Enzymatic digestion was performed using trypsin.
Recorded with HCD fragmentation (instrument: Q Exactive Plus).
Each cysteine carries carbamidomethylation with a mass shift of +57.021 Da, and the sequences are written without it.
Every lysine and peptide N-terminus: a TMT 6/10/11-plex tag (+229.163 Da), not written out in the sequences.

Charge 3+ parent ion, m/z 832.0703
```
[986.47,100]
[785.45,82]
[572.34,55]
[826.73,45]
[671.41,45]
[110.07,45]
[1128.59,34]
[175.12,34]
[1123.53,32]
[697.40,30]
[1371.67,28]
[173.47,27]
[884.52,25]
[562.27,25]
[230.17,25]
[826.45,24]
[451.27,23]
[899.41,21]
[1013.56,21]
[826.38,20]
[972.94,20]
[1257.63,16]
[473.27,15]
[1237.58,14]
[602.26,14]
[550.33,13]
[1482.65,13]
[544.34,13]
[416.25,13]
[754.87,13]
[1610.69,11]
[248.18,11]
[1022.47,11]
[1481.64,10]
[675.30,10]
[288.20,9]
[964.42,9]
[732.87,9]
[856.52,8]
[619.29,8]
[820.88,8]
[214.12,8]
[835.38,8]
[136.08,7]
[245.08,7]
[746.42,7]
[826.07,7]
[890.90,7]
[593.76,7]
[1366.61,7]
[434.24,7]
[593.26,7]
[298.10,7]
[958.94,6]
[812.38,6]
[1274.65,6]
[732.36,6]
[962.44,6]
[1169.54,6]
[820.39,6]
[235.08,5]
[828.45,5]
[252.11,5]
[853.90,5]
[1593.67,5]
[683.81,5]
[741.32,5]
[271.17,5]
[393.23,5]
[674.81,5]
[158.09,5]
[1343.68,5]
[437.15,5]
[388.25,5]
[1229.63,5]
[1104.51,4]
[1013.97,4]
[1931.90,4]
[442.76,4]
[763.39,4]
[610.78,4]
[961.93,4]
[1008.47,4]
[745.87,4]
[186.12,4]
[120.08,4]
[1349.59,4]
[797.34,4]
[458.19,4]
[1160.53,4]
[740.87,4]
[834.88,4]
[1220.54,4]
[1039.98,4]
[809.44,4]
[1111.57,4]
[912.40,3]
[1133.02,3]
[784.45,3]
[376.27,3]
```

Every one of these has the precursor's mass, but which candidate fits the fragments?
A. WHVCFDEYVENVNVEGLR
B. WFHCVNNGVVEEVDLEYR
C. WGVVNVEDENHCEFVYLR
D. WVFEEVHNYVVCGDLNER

Choice C (WGVVNVEDENHCEFVYLR).

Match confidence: firm, 99%
Fragment matches:
y7	986.47
b5	785.45
b3	572.34
b4	671.41
imm. H	110.07
b8	1128.59
y1	175.12
y8	1123.53
y5	697.40
b10	1371.67
b6	884.52
y8(2+)	562.27
whole tag	230.17
y6	826.45
y3	451.27
b13(2+)	899.41
b7	1013.56
b14(2+)	972.94
b9	1257.63
b2	473.27
y9	1237.58
y4	550.33
y11 isotope	1482.65
a3	544.34
b1	416.25
b11(2+)	754.87
y12	1610.69
b15(2+)	1022.47
y11	1481.64
y10-NH3(2+)	675.30
y2	288.20
b14-NH3(2+)	964.42
a6	856.52
y9(2+)	619.29
int VN	214.12
imm. Y	136.08
int ED	245.08
precursor-H2O(3+)	826.07
b13-NH3(2+)	890.90
y10	1366.61
y3-NH3	434.24
int HC	298.10
y15(2+) isotope	962.44
int NH	252.11
y10(2+)	683.81
y11(2+)	741.32
y2-NH3	271.17
y10-H2O(2+)	674.81
y1-NH3	158.09
a10	1343.68
int CEF	437.15
a1	388.25
a9	1229.63
b15-NH3(2+)	1013.97
y9-NH3(2+)	610.78
y15(2+)	961.93
b11-H2O(2+)	745.87
int VN-CO	186.12
imm. F	120.08
y10-NH3	1349.59
y12-NH3(2+)	797.34
int NVED	458.19
b12(2+)	834.88
y17(2+)	1039.98
b8-NH3	1111.57
y14(2+)	912.40